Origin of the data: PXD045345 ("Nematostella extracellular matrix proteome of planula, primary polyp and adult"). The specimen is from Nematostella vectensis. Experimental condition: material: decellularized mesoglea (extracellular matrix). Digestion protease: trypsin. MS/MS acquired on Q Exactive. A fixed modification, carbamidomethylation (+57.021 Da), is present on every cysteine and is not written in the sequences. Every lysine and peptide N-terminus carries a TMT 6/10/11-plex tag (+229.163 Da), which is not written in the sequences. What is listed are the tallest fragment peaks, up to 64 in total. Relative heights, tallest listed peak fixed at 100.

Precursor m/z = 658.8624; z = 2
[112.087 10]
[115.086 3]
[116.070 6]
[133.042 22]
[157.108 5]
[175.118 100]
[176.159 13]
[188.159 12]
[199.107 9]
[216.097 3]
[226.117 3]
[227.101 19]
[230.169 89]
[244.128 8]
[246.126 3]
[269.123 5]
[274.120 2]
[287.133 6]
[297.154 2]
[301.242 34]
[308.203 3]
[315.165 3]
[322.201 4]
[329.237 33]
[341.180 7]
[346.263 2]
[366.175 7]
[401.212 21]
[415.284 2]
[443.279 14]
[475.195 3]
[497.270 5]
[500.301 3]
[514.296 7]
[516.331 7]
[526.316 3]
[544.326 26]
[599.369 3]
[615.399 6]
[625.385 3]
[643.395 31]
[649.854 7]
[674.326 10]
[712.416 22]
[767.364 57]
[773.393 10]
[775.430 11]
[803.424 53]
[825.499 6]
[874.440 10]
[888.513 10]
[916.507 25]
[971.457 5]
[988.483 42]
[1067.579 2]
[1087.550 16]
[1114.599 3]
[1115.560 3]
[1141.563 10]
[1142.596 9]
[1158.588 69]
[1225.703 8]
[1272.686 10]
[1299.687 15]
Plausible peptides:
1. VNTVCLPER | high, 99%
Modified residues: only the fixed ones
Molecular formula: C53[13C]4H98N15[15N]O17S
Share of listed intensity explained: 69%
Organism: Nematostella vectensis
Precursor neutral mass: 1315.710 Da
Order not shown by the fragments: P7-E8
Ion assignments: [(175.118, "y(1)"), (401.212, "y(3)"), (514.296, "y(4)"), (674.326, "y(5)"), (773.393, "y(6)"), (874.440, "y(7)"), (988.483, "y(8)"), (329.237, "b(1)"), (443.279, "b(2)"), (544.326, "b(3)"), (643.395, "b(4)"), (803.424, "b(5)"), (916.507, "b(6)"), (1142.596, "b(8)"), (157.108, "y(1)-H2O"), (287.133, "y(2)-NH3"), (497.270, "y(4)-NH3"), (971.457, "y(8)-NH3"), (526.316, "b(3)-H2O"), (625.385, "b(4)-H2O"), (301.242, "a(1)"), (415.284, "a(2)"), (516.331, "a(3)"), (615.399, "a(4)"), (775.430, "a(5)"), (888.513, "a(6)"), (649.854, "prec-H2O++"), (199.107, "PE-CO internal"), (216.097, "NT internal"), (227.101, "PE internal"), (246.126, "CL-CO internal"), (274.120, "CL internal"), (297.154, "NTV-H2O internal"), (315.165, "NTV internal"), (475.195, "NTVC internal"), (112.087, "imm R-NH3"), (133.042, "imm C(cam)"), (230.169, "tag ion")]